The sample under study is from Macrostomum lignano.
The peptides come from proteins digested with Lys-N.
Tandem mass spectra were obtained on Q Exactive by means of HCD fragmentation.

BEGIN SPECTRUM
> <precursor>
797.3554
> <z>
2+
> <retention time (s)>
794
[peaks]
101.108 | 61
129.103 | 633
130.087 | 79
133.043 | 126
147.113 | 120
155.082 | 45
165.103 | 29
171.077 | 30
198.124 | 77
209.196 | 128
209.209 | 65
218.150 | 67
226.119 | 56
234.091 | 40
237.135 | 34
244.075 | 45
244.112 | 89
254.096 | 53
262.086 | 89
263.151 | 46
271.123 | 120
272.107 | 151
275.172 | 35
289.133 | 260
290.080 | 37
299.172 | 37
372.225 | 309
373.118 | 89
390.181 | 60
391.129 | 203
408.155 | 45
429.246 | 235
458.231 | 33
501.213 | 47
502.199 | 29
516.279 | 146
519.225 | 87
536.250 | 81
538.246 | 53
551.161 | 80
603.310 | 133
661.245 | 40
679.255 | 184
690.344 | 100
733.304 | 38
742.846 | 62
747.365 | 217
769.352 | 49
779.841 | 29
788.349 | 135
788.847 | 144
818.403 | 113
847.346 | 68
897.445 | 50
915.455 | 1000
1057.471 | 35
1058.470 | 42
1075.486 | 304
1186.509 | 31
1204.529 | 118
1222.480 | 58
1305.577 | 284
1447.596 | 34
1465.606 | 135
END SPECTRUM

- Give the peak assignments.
  147.113 is y1 +K | 218.150 is y2 +A | 275.172 is y3 +G | 372.225 is y4 +P | 429.246 is y5 +G | 516.279 is y6 +S | 603.310 is y7 +S | 690.344 is y8 +S | 747.365 is y9 +G | 818.403 is y10 +A | 915.455 is y11 +P | 458.231 is y11 2+ | 1075.486 is y12 +C(cam) | 538.246 is y12 2+ | 1204.529 is y13 +E | 1305.577 is y14 +T | 1465.606 is y15 +C(cam) | 733.304 is y15 2+ | 289.133 is b2 +KC(cam) | 390.181 is b3 +T | 519.225 is b4 +E | 679.255 is b5 +C(cam) | 847.346 is b7 +PA | 1222.480 is b12 | 1447.596 is b15 +PGA | 129.103 is y1-H2O | 130.087 is y1-NH3 | 897.445 is y11-H2O | 1057.471 is y12-H2O | 1186.509 is y13-H2O | 271.123 is b2-H2O | 272.107 is b2-NH3 | 501.213 is b4-H2O | 502.199 is b4-NH3 | 661.245 is b5-H2O | 101.108 is a1 | 788.349 is prec-H2O 2+ | 788.847 is prec-NH3 2+ | 155.082 is int(GP) | 226.119 is int(PAG) | 234.091 is int(C(cam)T-CO) | 244.075 is int(C(cam)T-H2O) | 262.086 is int(C(cam)T) | 290.080 is int(EC(cam)) | 373.118 is int(C(cam)TE-H2O) | 391.129 is int(C(cam)TE) | 551.161 is int(C(cam)TEC(cam)) | 133.043 is imm C(cam) | 1058.470 is y12-H2O isotope

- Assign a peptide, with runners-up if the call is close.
  KC(cam)TEC(cam)PAGSSSGPGAK (almost certain)

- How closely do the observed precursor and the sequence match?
  The theoretical m/z is 797.3534, which gives an error of +2.5 ppm.